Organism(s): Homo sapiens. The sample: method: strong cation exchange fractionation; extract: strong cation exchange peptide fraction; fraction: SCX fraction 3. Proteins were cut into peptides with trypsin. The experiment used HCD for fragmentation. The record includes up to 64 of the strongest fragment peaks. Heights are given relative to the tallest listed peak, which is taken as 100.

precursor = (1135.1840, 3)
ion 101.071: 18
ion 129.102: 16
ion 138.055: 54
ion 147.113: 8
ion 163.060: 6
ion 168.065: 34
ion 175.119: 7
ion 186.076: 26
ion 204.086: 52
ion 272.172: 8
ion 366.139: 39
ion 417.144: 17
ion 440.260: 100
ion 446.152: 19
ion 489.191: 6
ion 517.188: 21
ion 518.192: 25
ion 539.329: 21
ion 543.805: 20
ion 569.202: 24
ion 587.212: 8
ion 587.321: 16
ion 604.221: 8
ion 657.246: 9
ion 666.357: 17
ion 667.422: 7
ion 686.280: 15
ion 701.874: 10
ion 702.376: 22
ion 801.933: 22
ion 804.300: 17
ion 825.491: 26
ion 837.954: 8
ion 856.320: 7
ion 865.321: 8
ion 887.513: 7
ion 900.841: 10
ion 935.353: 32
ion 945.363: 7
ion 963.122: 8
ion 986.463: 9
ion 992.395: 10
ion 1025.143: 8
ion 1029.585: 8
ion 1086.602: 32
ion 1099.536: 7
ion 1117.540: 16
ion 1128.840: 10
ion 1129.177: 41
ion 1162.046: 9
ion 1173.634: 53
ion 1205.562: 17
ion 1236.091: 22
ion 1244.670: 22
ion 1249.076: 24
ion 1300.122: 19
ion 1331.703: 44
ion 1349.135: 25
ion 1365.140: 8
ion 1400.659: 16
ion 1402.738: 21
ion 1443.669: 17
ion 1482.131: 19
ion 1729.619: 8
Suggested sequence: DSQDASAEQSDHDDEVASLASASGGFGTKVPAPR selected as M+1
Assignment confidence: 90%
Modified residues: none; Explained intensity: 62%; Cleavages seen: 19 of 33; Protein: Enhancer of mRNA-decapping protein 4 (EDC4, Q6P2E9); Protein positions: 870-903; Precursor neutral mass: 3402.530 Da (M+1 peak)
Marked peaks: 175.119 y1+ +R | 272.172 y2+ +P | 440.260 y4+ +PA | 539.329 y5+ +V | 667.422 y6+ +K | 825.491 y8+ +GT | 1029.585 y10+ +GF | 1086.602 y11+ +G | 543.805 y11++ | 1173.634 y12+ +S | 587.321 y12++ | 1244.670 y13+ +A | 1331.703 y14+ +S | 666.357 y14++ | 1402.738 y15+ +A | 701.874 y15++ | 801.933 y17++ +SL | 1236.091 y25++ | 1300.122 y26++ +Q | 1443.669 y29++ +SAE | 446.152 b4+ | 517.188 b5+ +A | 604.221 b6+ +S | 804.300 b8+ +AE | 865.321 b16++ | 900.841 b17++ +A | 1482.131 b30++ | 657.246 b7-H2O+ | 856.320 b16-H2O++ | 935.353 b18-H2O++ | 992.395 b19-NH3++ | 489.191 a5+ | 1128.840 prec-H2O+++ | 1129.177 prec-NH3+++ | 101.071 Q immonium | 518.192 b5+ isotope | 702.376 y15++ isotope